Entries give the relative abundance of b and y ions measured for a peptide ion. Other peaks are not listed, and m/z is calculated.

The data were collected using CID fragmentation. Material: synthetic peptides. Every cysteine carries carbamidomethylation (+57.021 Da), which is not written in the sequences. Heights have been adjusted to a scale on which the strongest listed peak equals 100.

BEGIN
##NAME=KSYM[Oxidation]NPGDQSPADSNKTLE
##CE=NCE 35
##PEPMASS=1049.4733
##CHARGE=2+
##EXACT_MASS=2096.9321
# m/z (Th) | Abundance | Ion
362.192 | 1 | y3
379.198 | 1 | b3
490.287 | 7 | y4
519.221 | 1 | b9 2+
526.233 | 8 | b4
531.259 | 4 | y10 2+
595.288 | 3 | y11 2+
604.330 | 8 | y5
611.264 | 2 | b11 2+
640.276 | 11 | b5
681.313 | 1 | y13 2+
691.362 | 38 | y6
704.296 | 1 | b13 2+
729.839 | 6 | y14 2+
737.329 | 3 | b6
747.812 | 2 | b14 2+
794.350 | 6 | b7
804.833 | 2 | b15 2+
806.389 | 9 | y7
860.378 | 8 | y16 2+
868.881 | 5 | b16 2+
877.426 | 3 | y8
909.377 | 100 | b8
919.405 | 50 | b17 2+
941.910 | 7 | y17 2+
974.479 | 55 | y9
975.947 | 60 | b18 2+
985.426 | 46 | y18 2+
1037.436 | 12 | b9
END

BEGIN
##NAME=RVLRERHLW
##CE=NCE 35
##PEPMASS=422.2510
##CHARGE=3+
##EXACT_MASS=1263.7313
# m/z (Th) | Abundance | Ion
185.134 | 7 | b3 2+
205.097 | 57 | y1
228.124 | 8 | y3 2+
256.177 | 4 | b2
263.185 | 27 | b4 2+
306.174 | 15 | y4 2+
318.181 | 29 | y2
327.706 | 50 | b5 2+
369.261 | 12 | b3
405.756 | 100 | b6 2+
448.746 | 6 | y6 2+
455.240 | 18 | y3
474.286 | 45 | b7 2+
505.288 | 23 | y7 2+
525.362 | 77 | b4
554.822 | 26 | y8 2+
611.341 | 31 | y4
654.405 | 4 | b5
740.384 | 10 | y5
810.506 | 2 | b6
896.485 | 1 | y6
1009.569 | 1 | y7
END

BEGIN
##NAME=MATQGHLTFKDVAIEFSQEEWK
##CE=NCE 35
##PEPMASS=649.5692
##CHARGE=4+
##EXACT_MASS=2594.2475
# m/z (Th) | Abundance | Ion
203.085 | 2 | b2
231.621 | 1 | y3 2+
296.142 | 1 | y4 2+
304.133 | 1 | b3
313.639 | 1 | b6 2+
333.192 | 10 | y2
360.172 | 2 | y5 2+
370.181 | 1 | b7 2+
403.688 | 4 | y6 2+
410.869 | 1 | b11 3+
432.191 | 1 | b4
462.235 | 6 | y3
467.571 | 3 | b13 3+
477.222 | 30 | y7 2+
489.213 | 2 | b5
494.239 | 1 | b9 2+
505.266 | 10 | b14 3+
541.743 | 6 | y8 2+
548.280 | 38 | b15 3+
558.287 | 2 | b10 2+
585.958 | 3 | y14 3+
591.277 | 22 | y4
597.303 | 22 | b16 3+
598.285 | 5 | y9 2+
615.800 | 2 | b11 2+
619.640 | 4 | y15 3+
626.271 | 17 | b6
626.314 | 17 | b17 3+
633.804 | 4 | y10 2+
657.335 | 1 | y16 3+
665.335 | 3 | b12 2+
683.338 | 1 | y11 2+
700.853 | 8 | b13 2+
712.014 | 12 | b19 3+
719.336 | 16 | y5
739.356 | 2 | b7
740.851 | 2 | y12 2+
755.028 | 10 | b20 3+
757.395 | 35 | b14 2+
764.715 | 1 | y19 3+
798.397 | 22 | y20 3+
804.899 | 1 | y13 2+
806.368 | 27 | y6
817.055 | 11 | b21 3+
821.917 | 100 | b15 2+
822.076 | 100 | y21 3+
840.403 | 2 | b8
878.433 | 1 | y14 2+
895.451 | 9 | b16 2+
928.957 | 1 | y15 2+
938.967 | 5 | b17 2+
953.436 | 25 | y7
985.499 | 1 | y16 2+
987.472 | 2 | b9
1067.517 | 3 | b19 2+
1082.479 | 6 | y8
1082.539 | 6 | y18 2+
1115.567 | 1 | b10
1132.039 | 11 | b20 2+
1146.568 | 1 | y19 2+
1230.594 | 1 | b11
1365.668 | 1 | y11
END

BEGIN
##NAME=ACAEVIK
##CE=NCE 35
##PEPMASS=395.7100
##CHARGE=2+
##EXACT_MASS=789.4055
# m/z (Th) | Abundance | Ion
147.113 | 5 | y1
232.075 | 27 | b2
260.197 | 3 | y2
280.176 | 1 | y5 2+
303.112 | 3 | b3
359.265 | 4 | y3
360.191 | 28 | y6 2+
432.155 | 2 | b4
488.308 | 10 | y4
531.223 | 4 | b5
559.345 | 100 | y5
644.307 | 7 | b6
719.376 | 6 | y6
END

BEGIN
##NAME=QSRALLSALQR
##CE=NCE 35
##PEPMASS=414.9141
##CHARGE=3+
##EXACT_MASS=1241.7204
# m/z (Th) | Abundance | Ion
152.092 | 1 | y2 2+
175.119 | 18 | y1
186.603 | 1 | b3 2+
208.634 | 8 | y3 2+
216.098 | 1 | b2
222.122 | 1 | b4 2+
244.153 | 10 | y4 2+
278.664 | 14 | b5 2+
287.669 | 52 | y5 2+
303.178 | 44 | y2
335.206 | 54 | b6 2+
344.211 | 15 | y6 2+
372.199 | 4 | b3
378.722 | 27 | b7 2+
416.262 | 3 | y3
436.272 | 1 | y8 2+
443.236 | 7 | b4
470.782 | 7 | b9 2+
487.299 | 52 | y4
514.322 | 5 | y9 2+
534.812 | 4 | b10 2+
556.320 | 35 | b5
557.838 | 13 | y10 2+
574.331 | 100 | y5
669.404 | 29 | b6
687.415 | 8 | y6
756.436 | 6 | b7
827.473 | 5 | b8
940.557 | 1 | b9
END

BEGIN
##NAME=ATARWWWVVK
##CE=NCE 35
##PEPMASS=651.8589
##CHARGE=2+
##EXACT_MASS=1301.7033
# m/z (Th) | Abundance | Ion
244.129 | 1 | b3
246.181 | 24 | y2
345.250 | 12 | y3
359.208 | 1 | y5 2+
400.230 | 7 | b4
452.247 | 1 | y6 2+
479.738 | 18 | b7 2+
529.272 | 17 | b8 2+
530.298 | 2 | y7 2+
531.329 | 17 | y4
565.817 | 4 | y8 2+
578.806 | 4 | b9 2+
586.310 | 7 | b5
616.340 | 5 | y9 2+
717.408 | 5 | y5
772.389 | 25 | b6
903.488 | 8 | y6
958.468 | 39 | b7
1057.537 | 100 | b8
1059.589 | 4 | y7
1130.626 | 1 | y8
1156.605 | 62 | b9
1231.673 | 1 | y9
END

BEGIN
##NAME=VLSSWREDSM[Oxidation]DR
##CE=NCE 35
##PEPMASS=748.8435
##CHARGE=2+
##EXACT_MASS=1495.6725
# m/z (Th) | Abundance | Ion
213.160 | 1 | b2
290.146 | 1 | y2
300.192 | 1 | b3
365.206 | 1 | b6 2+
384.645 | 1 | y6 2+
387.224 | 1 | b4
437.181 | 1 | y3
462.696 | 1 | y7 2+
487.241 | 1 | b8 2+
524.213 | 50 | y4
530.757 | 1 | b9 2+
555.735 | 2 | y8 2+
573.303 | 1 | b5
599.251 | 3 | y9 2+
604.274 | 1 | b10 2+
639.240 | 7 | y5
642.767 | 3 | y10 2+
661.788 | 1 | b11 2+
699.309 | 5 | y11 2+
729.404 | 6 | b6
768.283 | 3 | y6
858.447 | 8 | b7
924.384 | 1 | y7
973.474 | 100 | b8
1060.506 | 3 | b9
1110.463 | 1 | y8
1207.541 | 2 | b10
1284.527 | 1 | y10
1322.568 | 26 | b11
END

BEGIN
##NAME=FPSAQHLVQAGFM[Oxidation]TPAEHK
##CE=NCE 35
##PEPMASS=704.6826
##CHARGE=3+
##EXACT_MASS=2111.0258
# m/z (Th) | Abundance | Ion
207.111 | 2 | y3 2+
242.629 | 3 | y4 2+
245.128 | 14 | b2
284.172 | 25 | y2
332.160 | 8 | b3
334.661 | 1 | b6 2+
391.203 | 25 | b7 2+
403.198 | 4 | b4
413.214 | 16 | y3
415.197 | 20 | y7 2+
484.251 | 2 | y4
488.731 | 25 | y8 2+
504.767 | 33 | b9 2+
517.242 | 23 | y9 2+
531.256 | 26 | b5
540.285 | 20 | b10 2+
552.761 | 26 | y10 2+
568.796 | 32 | b11 2+
581.304 | 44 | y5
616.790 | 85 | y11 2+
642.330 | 45 | b12 2+
666.324 | 76 | y12 2+
668.315 | 47 | b6
682.352 | 100 | y6
766.372 | 85 | b14 2+
781.399 | 41 | b7
791.396 | 42 | y14 2+
814.898 | 8 | b15 2+
829.387 | 43 | y7
850.417 | 18 | b16 2+
855.425 | 31 | y15 2+
880.468 | 54 | b8
890.944 | 12 | y16 2+
914.938 | 26 | b17 2+
934.460 | 95 | y17 2+
976.456 | 35 | y8
982.986 | 40 | y18 2+
1008.526 | 26 | b9
1033.477 | 40 | y9
1079.563 | 22 | b10
1104.514 | 31 | y10
1136.585 | 26 | b11
1232.573 | 10 | y11
1283.653 | 5 | b12
1444.725 | 2 | y13
END

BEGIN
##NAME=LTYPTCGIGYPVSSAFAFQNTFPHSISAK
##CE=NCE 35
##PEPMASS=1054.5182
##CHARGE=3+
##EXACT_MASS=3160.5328
# m/z (Th) | Abundance | Ion
305.182 | 1 | y3
321.682 | 1 | y6 2+
378.202 | 1 | b3
418.266 | 2 | y4
475.255 | 1 | b4
494.267 | 1 | y9 2+
505.298 | 4 | y5
551.288 | 2 | y10 2+
576.303 | 1 | b5
615.317 | 1 | y11 2+
642.357 | 2 | y6
688.852 | 3 | y12 2+
724.370 | 4 | y13 2+
736.333 | 2 | b6
739.410 | 28 | y7
793.355 | 2 | b7
797.904 | 3 | y14 2+
833.423 | 3 | y15 2+
876.939 | 2 | y16 2+
886.478 | 9 | y8
906.439 | 7 | b8
920.455 | 8 | y17 2+
963.460 | 8 | b9
987.526 | 8 | y9
1018.515 | 59 | y19 2+
1100.047 | 9 | y20 2+
1101.569 | 11 | y10
1126.524 | 11 | b10
1128.558 | 100 | y21 2+
1185.100 | 17 | y22 2+
1213.611 | 41 | y23 2+
1223.577 | 1 | b11
1229.627 | 7 | y11
1293.626 | 18 | y24 2+
1322.645 | 5 | b12
1329.128 | 2 | b24 2+
1344.150 | 9 | y25 2+
1372.644 | 3 | b25 2+
1376.696 | 6 | y12
1392.676 | 77 | y26 2+
1409.677 | 2 | b13
1447.733 | 4 | y13
1472.702 | 1 | b27 2+
1474.208 | 8 | y27 2+
1496.709 | 1 | b14
1508.221 | 2 | b28 2+
1524.732 | 1 | y28 2+
1567.746 | 2 | b15
1594.801 | 2 | y14
1665.838 | 1 | y15
1714.815 | 1 | b16
1752.870 | 1 | y16
1785.852 | 1 | b17
1839.902 | 1 | y17
1932.920 | 1 | b18
1938.971 | 1 | y18
END

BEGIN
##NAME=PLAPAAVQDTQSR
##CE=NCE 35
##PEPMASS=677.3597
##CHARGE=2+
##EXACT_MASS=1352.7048
# m/z (Th) | Abundance | Ion
211.144 | 10 | b2
262.151 | 1 | y2
282.181 | 24 | b3
367.675 | 1 | y6 2+
379.234 | 2 | b4
390.210 | 1 | y3
417.209 | 1 | y7 2+
450.271 | 4 | b5
452.728 | 1 | y8 2+
488.246 | 1 | y9 2+
491.257 | 12 | y4
521.308 | 10 | b6
536.773 | 56 | y10 2+
572.291 | 54 | y11 2+
606.284 | 9 | y5
620.377 | 9 | b7
628.833 | 1 | y12 2+
734.343 | 21 | y6
748.435 | 3 | b8
833.411 | 21 | y7
863.462 | 8 | b9
904.448 | 13 | y8
964.510 | 1 | b10
975.485 | 6 | y9
1072.538 | 100 | y10
1092.568 | 2 | b11
1143.575 | 22 | y11
1179.600 | 1 | b12
1256.659 | 1 | y12
END

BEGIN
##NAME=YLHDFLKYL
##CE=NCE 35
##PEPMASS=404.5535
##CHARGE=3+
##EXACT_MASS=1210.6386
# m/z (Th) | Abundance | Ion
132.102 | 3 | y1
207.610 | 1 | b3 2+
212.134 | 1 | y3 2+
265.124 | 28 | b4 2+
268.676 | 3 | y4 2+
277.155 | 3 | b2
295.165 | 9 | y2
338.658 | 5 | b5 2+
342.210 | 7 | y5 2+
395.200 | 1 | b6 2+
414.214 | 7 | b3
423.260 | 27 | y3
459.248 | 6 | b7 2+
468.253 | 40 | y7 2+
524.795 | 100 | y8 2+
529.241 | 11 | b4
536.344 | 29 | y4
540.779 | 17 | b8 2+
676.309 | 5 | b5
683.413 | 10 | y5
789.393 | 3 | b6
798.440 | 4 | y6
917.488 | 1 | b7
935.499 | 1 | y7
END

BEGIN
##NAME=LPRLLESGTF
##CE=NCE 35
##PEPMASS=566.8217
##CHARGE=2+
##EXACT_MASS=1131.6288
# m/z (Th) | Abundance | Ion
166.086 | 11 | y1
211.144 | 2 | b2
267.134 | 27 | y2
297.210 | 1 | b5 2+
324.155 | 6 | y3
367.245 | 12 | b3
405.248 | 6 | b7 2+
411.187 | 11 | y4
433.758 | 5 | b8 2+
461.753 | 32 | y8 2+
480.329 | 12 | b4
484.282 | 100 | b9 2+
510.280 | 43 | y9 2+
540.230 | 31 | y5
593.413 | 52 | b5
653.314 | 6 | y6
722.456 | 70 | b6
766.398 | 13 | y7
809.488 | 38 | b7
866.509 | 58 | b8
922.499 | 9 | y8
967.557 | 74 | b9
1019.552 | 6 | y9
END

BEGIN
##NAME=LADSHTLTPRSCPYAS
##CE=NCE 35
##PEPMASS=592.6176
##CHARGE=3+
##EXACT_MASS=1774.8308
# m/z (Th) | Abundance | Ion
177.087 | 1 | y2
185.128 | 1 | b2
300.155 | 1 | b3
313.151 | 1 | b6 2+
340.150 | 1 | y3
369.693 | 1 | b7 2+
387.187 | 1 | b4
420.217 | 3 | b8 2+
437.203 | 3 | y4
469.213 | 1 | y8 2+
519.737 | 3 | y9 2+
524.246 | 1 | b5
576.279 | 2 | y10 2+
597.234 | 1 | y5
625.294 | 1 | b6
670.325 | 16 | b12 2+
684.266 | 1 | y6
695.333 | 1 | y12 2+
718.851 | 3 | b13 2+
738.378 | 2 | b7
796.362 | 2 | y14 2+
800.383 | 99 | b14 2+
831.881 | 2 | y15 2+
835.901 | 100 | b15 2+
839.426 | 2 | b8
840.367 | 1 | y7
936.479 | 1 | b9
937.420 | 1 | y8
1038.467 | 1 | y9
1092.580 | 1 | b10
1151.551 | 1 | y10
1339.642 | 1 | b12
END

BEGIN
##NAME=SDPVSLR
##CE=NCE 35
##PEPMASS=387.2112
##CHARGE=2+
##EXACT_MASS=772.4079
# m/z (Th) | Abundance | Ion
175.119 | 3 | y1
203.066 | 9 | b2
286.182 | 100 | y5 2+
288.203 | 2 | y2
300.119 | 1 | b3
343.695 | 1 | y6 2+
375.235 | 2 | y3
399.187 | 1 | b4
474.303 | 1 | y4
486.219 | 1 | b5
571.356 | 19 | y5
599.304 | 1 | b6
686.383 | 1 | y6
END